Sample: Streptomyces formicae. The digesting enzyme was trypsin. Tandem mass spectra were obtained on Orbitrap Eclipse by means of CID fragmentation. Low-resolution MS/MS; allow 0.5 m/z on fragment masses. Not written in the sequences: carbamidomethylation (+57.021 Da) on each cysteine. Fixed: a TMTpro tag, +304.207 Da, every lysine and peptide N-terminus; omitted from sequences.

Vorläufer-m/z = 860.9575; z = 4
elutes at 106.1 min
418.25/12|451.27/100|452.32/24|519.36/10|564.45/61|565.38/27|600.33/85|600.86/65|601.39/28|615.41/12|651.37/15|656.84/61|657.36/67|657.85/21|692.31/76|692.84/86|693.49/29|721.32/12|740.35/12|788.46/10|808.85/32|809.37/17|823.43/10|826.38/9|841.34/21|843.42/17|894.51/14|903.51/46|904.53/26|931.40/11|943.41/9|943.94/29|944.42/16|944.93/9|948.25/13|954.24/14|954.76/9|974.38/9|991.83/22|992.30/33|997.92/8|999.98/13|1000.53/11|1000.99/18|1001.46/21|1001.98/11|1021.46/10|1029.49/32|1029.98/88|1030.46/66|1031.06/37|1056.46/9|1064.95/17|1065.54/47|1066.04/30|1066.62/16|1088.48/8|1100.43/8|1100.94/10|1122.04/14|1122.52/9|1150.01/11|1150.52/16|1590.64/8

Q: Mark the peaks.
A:
418.25 b1
451.27 y1
452.32 y1 M+1
519.36 b2
564.45 y2
565.38 y2 M+1
651.37 y3
788.46 b5
903.51 b6
904.53 b6 M+1
943.94 b16 2+
999.98 b17 2+
1000.53 b7
1001.46 y15 2+
1029.98 y16 2+
1065.54 y17 2+
1100.43 b19 2+
1122.04 y18 2+
1150.01 b20 2+

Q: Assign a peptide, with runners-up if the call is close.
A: ITPTADPQALAGCDAVIEAVFEDTSLK [0.99]

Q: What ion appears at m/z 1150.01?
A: Peak at m/z 1150.01, assigned b20 2+: the first 20 residues (ITPTADPQALAGCDAVIEAV), charge 2+.